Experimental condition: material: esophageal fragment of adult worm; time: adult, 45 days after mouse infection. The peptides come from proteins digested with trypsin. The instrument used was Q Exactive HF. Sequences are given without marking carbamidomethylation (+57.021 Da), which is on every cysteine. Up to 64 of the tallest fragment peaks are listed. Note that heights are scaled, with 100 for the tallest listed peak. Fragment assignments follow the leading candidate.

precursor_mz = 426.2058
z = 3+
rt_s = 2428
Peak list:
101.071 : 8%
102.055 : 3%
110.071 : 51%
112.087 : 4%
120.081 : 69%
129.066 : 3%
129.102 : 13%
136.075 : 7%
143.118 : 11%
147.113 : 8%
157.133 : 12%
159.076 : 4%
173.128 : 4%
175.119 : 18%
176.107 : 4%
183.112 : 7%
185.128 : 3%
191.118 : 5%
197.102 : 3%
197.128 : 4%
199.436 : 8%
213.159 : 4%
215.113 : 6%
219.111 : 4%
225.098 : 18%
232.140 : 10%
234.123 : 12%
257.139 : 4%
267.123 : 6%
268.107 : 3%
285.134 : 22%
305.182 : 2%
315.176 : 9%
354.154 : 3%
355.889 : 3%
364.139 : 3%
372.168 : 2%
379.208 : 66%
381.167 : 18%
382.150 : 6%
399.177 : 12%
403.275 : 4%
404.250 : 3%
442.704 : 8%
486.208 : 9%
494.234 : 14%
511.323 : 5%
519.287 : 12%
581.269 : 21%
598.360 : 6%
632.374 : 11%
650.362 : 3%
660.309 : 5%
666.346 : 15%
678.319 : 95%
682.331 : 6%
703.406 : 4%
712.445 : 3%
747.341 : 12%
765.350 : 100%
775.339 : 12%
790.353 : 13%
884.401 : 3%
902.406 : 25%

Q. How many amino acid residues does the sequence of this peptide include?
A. Length: 11 residues.

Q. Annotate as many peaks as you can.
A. 175.12 = y1 | 232.14 = y2 | 379.21 = y3 | 494.23 = y4 | 581.27 = y5 | 678.32 = y6 | 765.35 = y7 | 902.41 = y8 | 215.11 = y2-NH3 | 660.31 = y6-H2O | 747.34 = y7-H2O | 884.40 = y8-H2O | 442.70 = y8-H2O++ | 197.10 = int HS-CO | 225.10 = int HS | 257.14 = int FH-CO | 285.13 = int FH | 354.15 = int FHS-H2O | 372.17 = int FHS | 399.18 = int NFH | 486.21 = int NFHS | 110.07 = imm(H) | 112.09 = imm(R-NH3) | 120.08 = imm(F)

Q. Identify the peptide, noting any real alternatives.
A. INFHSPSDFGR - firm, 99%

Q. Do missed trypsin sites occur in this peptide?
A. There are none.

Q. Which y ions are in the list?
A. y1, y2, y3, y4, y5, y6, y7 and y8.